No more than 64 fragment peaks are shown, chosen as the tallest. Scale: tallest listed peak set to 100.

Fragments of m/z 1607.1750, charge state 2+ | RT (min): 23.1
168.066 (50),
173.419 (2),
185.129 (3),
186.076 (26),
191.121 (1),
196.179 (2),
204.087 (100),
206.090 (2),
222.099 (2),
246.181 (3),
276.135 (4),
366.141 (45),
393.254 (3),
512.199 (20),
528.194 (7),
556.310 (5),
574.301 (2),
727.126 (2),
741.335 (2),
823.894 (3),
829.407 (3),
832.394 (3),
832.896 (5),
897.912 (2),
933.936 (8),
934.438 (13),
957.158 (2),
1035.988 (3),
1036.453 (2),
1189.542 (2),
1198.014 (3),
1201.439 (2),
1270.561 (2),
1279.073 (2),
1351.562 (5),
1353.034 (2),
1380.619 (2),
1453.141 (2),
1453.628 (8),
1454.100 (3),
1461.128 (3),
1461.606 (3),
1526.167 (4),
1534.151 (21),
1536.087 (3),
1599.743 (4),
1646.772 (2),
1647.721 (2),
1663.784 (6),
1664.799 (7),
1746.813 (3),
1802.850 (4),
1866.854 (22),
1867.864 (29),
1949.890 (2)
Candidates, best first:
1. LAFQNM[Oxidation]NGSEYFVK carrying about 1550 Da of N-glycan of unsettled composition (90%)
Ion assignments: 168.07 (ox HexNAc-2H2O); 185.13 (b2+); 186.08 (ox HexNAc-H2O); 204.09 (ox HexNAc); 246.18 (y2+); 276.14 (int(FQ)); 366.14 (ox HexHexNAc); 393.25 (y3+); 512.20 (ox HexHexNAcFuc); 528.19 (ox Hex2HexNAc); 556.31 (y4+); 574.30 (b5+); 829.41 (y7+); 832.39 (Y0++); 832.90 (Y0++ isotope); 933.94 (Y1++); 934.44 (Y1++ isotope); 1663.78 (Y0+); 1664.80 (Y0+ isotope); 1866.85 (Y1+); 1867.86 (Y1+ isotope)

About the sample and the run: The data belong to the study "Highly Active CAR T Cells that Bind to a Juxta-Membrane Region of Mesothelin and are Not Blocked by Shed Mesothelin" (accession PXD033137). Sample: Homo sapiens. The study maps the protease cleavage sites that release shed mesothelin (MSLN) from cells, to support an antibody and CAR T cells that bind the juxta-membrane region. Shed MSLN was immunoaffinity-purified from patient ascites, fractionated and trypsin-digested to identify its C-terminal ends by LC-MS. Sample details: extract: anti-MSLN affinity-purified shed MSLN, trypsin digest; fraction: pooled fractions. Proteolysis: trypsin. Acquired on Orbitrap Fusion.